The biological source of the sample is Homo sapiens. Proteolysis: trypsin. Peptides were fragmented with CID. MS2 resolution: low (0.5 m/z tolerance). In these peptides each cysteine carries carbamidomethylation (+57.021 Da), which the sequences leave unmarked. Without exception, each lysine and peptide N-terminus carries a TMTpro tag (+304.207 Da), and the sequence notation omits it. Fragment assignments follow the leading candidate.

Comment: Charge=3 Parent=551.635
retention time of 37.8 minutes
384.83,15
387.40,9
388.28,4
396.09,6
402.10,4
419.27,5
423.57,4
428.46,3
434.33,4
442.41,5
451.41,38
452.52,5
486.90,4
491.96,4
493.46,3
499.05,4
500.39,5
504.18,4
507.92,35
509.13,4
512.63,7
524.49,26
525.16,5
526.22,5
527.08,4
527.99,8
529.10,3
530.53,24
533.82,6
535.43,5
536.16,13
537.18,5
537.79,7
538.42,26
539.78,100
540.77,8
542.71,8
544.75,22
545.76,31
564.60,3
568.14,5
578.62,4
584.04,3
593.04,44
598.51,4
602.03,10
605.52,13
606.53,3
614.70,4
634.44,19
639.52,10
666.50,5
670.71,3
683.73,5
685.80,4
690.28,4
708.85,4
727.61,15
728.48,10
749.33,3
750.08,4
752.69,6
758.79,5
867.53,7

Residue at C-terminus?
Residue: lysine (K).

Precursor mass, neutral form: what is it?
Neutral mass: 1651.883 Da; formula: (m/z − 1.00728) × 3.

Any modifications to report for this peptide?
Yes. Reportable: oxidation on M6.

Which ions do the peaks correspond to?
451.41 y1 +K; 538.42 y2 +S; 639.52 y3 +T; 605.52 b3 +SVN; 867.53 b5 +FD; 507.92 b6^2 +M(+15.99); 602.03 b8^2 +TS; 384.83 y4-H2O^2; 593.04 b8-H2O^2; 545.76 prec-H2O^3; 452.52 y1+i; 606.53 b3+i

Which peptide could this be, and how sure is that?
SVNFDM(+15.99)TSK (confidence 98%)

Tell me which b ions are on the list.
b3, b5, b6 and b8.